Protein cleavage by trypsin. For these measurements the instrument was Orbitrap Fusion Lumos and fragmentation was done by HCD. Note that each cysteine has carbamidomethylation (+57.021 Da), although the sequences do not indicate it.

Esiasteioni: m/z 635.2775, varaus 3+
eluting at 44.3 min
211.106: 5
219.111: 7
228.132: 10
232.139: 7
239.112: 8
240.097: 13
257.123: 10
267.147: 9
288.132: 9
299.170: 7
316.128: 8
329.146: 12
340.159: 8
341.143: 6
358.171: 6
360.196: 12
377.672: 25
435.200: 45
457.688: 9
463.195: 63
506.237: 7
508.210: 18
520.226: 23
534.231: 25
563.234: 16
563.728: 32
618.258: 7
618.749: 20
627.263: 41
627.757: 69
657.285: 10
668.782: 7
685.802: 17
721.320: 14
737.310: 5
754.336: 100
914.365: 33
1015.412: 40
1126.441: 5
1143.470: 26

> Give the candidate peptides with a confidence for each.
{"(-17.03)-QGFFAVQQTCPHCQGR": "very high"}

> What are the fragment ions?
* 232.139 = y2
* 360.196 = y3
* 520.226 = y4
* 657.285 = y5
* 329.146 = y5++
* 754.336 = y6
* 377.672 = y6++
* 914.365 = y7
* 457.688 = y7++
* 1015.412 = y8
* 508.210 = y8++
* 1143.470 = y9
* 685.802 = y11++
* 721.320 = y12++
* 316.128 = b3
* 463.195 = b4
* 534.231 = b5
* 737.310 = y6-NH3
* 1126.441 = y9-NH3
* 563.234 = y9-H2O++
* 563.728 = y9-NH3++
* 627.263 = y10-H2O++
* 627.757 = y10-NH3++
* 288.132 = a3
* 435.200 = a4
* 506.237 = a5
* 219.111 = int FA
* 228.132 = int VQ
* 257.123 = int QQ
* 299.170 = int AVQ
* 340.159 = int QQT-H2O
* 358.171 = int QQT